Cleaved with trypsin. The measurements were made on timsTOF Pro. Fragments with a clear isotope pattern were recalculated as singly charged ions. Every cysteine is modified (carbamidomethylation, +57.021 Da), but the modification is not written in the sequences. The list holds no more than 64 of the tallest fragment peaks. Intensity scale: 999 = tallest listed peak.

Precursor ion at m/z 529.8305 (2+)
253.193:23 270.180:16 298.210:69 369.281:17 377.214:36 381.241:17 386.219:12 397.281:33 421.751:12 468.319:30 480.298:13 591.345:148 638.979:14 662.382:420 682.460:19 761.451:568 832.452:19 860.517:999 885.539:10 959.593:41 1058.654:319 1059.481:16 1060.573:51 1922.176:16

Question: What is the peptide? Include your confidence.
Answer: VVVVAK(+86.04)TTR
P(correct): 90%

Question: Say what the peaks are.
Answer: 270.180 is internal VVA; 298.210 is b3; 377.214 is y3; 397.281 is b4; 421.751 is y7-H2O^2+; 468.319 is b5; 480.298 is y8^2+; 591.345 is y4; 662.382 is y5; 761.451 is y6; 860.517 is y7; 959.593 is y8; 1058.654 is p

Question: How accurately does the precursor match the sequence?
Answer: The m/z should be 529.8320 in theory, so the error is -2.9 ppm.

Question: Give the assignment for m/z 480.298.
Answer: The m/z 480.298 peak is y8^2+, meaning the last 8 residues (VVVAKTTR), charge 2+.

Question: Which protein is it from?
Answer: NAD kinase 2, mitochondrial (Nadk2, Q8C5H8), residues 59 to 67.

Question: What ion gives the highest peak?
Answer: Peak at m/z 860.517, assigned y7: the last 7 residues (VVAKTTR), charge 1+.